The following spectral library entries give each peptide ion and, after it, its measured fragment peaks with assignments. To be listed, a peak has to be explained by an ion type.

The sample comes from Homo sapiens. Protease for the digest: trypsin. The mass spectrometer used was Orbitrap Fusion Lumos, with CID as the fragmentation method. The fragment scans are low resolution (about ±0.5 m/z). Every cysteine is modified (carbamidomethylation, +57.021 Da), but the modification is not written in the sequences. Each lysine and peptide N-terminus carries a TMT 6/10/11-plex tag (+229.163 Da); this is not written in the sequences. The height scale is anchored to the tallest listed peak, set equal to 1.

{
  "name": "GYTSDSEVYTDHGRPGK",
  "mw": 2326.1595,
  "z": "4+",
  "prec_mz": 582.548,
  "mzs": [372.24, 420.86, 441.04, 453.84, 498.33, 525.92, 530.41, 534.93, 548.80, 551.36, 621.64, 630.72, 638.37, 680.31, 753.39, 754.41, 788.24, 822.41, 840.46, 841.45, 969.54, 970.52, 1068.55, 1069.56],
  "intensities": [0.04, 0.19, 0.24, 0.16, 0.08, 0.12, 0.03, 0.04, 0.21, 0.04, 0.08, 1.00, 0.04, 0.38, 0.14, 0.07, 0.05, 0.04, 0.05, 0.02, 0.18, 0.12, 0.06, 0.05],
  "ion": ["y5++", "y9+++ or b6++", "y6++", "y10+++", "y7++", "y12+++ or b8-H2O++", "y3+", "b8++", "y8++", "b3+", "y9-H2O++", "y9++", "b4+", "y10++", "b5+", "b5+ iso1", "y12++", "b6-H2O+", "b6+", "b6+ iso1", "b7+", "b7+ iso1", "b8+", "b8+ iso1"]
}
Confidence in the match: 99%

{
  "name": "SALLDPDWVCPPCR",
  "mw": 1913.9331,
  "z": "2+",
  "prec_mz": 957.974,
  "mzs": [388.25, 501.38, 502.41, 512.29, 529.32, 530.33, 614.47, 689.36, 729.55, 730.50, 941.61, 974.54, 1186.56, 1226.69, 1301.59, 1386.76],
  "intensities": [0.08, 0.12, 0.05, 0.03, 0.07, 0.03, 0.08, 0.05, 1.00, 0.60, 0.18, 0.31, 0.63, 0.03, 0.04, 0.03],
  "ion": ["b2+", "b3+", "b3+ iso1", "y4-NH3+", "y4+", "y4+ iso1", "b4+", "y5+", "b5+", "b5+ iso1", "b7+", "y7+", "y9+", "b9+", "y10+", "b10+"]
}
Confidence in the match: 99%

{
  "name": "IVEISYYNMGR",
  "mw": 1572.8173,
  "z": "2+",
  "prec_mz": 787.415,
  "mzs": [315.34, 343.30, 442.39, 571.43, 684.54, 753.46, 771.53, 778.61, 890.47, 934.65, 1003.53, 1132.59, 1211.71, 1231.67],
  "intensities": [0.21, 0.32, 0.20, 0.52, 0.29, 0.18, 0.24, 0.46, 0.37, 0.21, 0.51, 0.47, 0.15, 1.00],
  "ion": ["a1+", "b1+", "b2+", "b3+", "b4+", "b5-H2O+", "b5+", "prec-H2O++", "y7+", "b6+", "y8+", "y9+", "b8+", "y10+"]
}
Confidence in the match: 99%

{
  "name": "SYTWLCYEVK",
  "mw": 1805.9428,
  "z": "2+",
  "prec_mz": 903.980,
  "mzs": [317.24, 376.34, 475.41, 480.37, 581.37, 604.50, 739.55, 749.49, 767.57, 880.61, 895.06, 927.58, 1040.71, 1203.69, 1226.82, 1327.82, 1332.70, 1431.77, 1490.80],
  "intensities": [0.10, 0.39, 0.34, 0.19, 0.35, 0.20, 0.19, 0.13, 0.90, 0.53, 0.28, 0.75, 1.00, 0.15, 0.48, 0.34, 0.62, 0.49, 0.22],
  "ion": ["b1+", "y1+", "y2+", "b2+", "b3+", "y3+", "a4+", "b4-H2O+", "y4+", "b5+", "prec-H2O++", "y5+", "y6+", "b7+", "y7+", "y8+", "b8+", "b9+", "y9+"]
}
Confidence in the match: 99%

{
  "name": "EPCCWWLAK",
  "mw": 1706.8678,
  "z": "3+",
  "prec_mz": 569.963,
  "mzs": [280.77, 359.23, 376.32, 447.36, 448.31, 481.69, 542.39, 546.80, 560.55, 561.47, 574.89, 616.37, 631.44, 666.81, 746.53, 776.43, 962.50, 963.49, 1148.55],
  "intensities": [0.02, 0.02, 0.35, 0.75, 0.05, 0.08, 0.02, 0.02, 0.47, 0.06, 0.12, 0.04, 1.00, 0.36, 0.09, 0.11, 0.21, 0.02, 0.07],
  "ion": ["y3++", "b1+", "y1+", "y2+", "y2+ iso1", "b5++", "y3-H2O+", "y6++", "y3+", "y3+ iso1", "b6++", "b3+", "b7++", "b8++", "y4+", "b4+", "b5+", "b5+ iso1", "b6+"]
}
Confidence in the match: 99%